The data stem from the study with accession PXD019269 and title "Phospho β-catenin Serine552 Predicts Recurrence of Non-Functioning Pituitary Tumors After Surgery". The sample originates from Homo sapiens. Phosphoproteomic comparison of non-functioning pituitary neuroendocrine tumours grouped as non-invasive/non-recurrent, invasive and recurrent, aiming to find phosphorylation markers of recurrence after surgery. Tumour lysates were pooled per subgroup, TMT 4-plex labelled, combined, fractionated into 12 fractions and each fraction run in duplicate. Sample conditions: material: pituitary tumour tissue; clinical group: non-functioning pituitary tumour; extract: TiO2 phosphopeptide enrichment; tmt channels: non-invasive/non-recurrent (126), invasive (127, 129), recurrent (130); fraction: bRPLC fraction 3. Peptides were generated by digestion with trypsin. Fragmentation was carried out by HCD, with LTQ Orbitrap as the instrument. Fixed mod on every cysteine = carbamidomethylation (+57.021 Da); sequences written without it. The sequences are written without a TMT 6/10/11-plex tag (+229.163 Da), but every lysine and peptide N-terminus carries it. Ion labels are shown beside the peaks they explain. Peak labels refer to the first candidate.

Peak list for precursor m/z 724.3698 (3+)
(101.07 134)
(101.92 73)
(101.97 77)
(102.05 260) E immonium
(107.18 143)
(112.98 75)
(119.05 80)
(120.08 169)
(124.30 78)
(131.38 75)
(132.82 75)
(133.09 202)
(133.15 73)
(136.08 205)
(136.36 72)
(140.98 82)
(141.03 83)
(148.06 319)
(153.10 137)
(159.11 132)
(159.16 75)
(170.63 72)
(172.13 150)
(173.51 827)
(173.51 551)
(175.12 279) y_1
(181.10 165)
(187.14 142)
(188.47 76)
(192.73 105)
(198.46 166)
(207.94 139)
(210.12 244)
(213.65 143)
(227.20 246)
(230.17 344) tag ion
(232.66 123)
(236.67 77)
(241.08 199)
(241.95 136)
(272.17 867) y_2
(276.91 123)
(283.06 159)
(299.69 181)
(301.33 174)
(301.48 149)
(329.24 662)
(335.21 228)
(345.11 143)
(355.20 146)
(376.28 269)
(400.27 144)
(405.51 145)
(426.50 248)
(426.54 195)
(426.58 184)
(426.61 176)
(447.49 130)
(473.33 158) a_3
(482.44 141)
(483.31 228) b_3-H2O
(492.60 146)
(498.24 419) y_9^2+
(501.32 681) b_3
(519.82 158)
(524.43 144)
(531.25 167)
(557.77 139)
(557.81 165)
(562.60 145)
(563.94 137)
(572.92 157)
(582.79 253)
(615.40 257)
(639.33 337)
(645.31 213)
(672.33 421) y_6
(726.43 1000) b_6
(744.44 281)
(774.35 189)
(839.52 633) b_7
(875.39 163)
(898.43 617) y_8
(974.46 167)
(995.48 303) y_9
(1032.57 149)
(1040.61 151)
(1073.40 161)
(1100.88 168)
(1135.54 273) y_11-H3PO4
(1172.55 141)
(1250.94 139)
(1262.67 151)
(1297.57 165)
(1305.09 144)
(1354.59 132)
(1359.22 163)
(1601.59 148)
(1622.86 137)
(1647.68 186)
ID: ASLPAGLVGT(+79.97)PPESPSEPR
Posterior probability: 99%
Modifications: phosphorylation on T10; Monoisotopic mass: 2170.0874 Da; Precursor mass error: +0.1 ppm; Bond coverage: 8 of 18; Protein: Paralemmin-3 (PALM3, A6NDB9); Residues: 142-160; Species: Homo sapiens; Precursor neutral mass: 2170.088 Da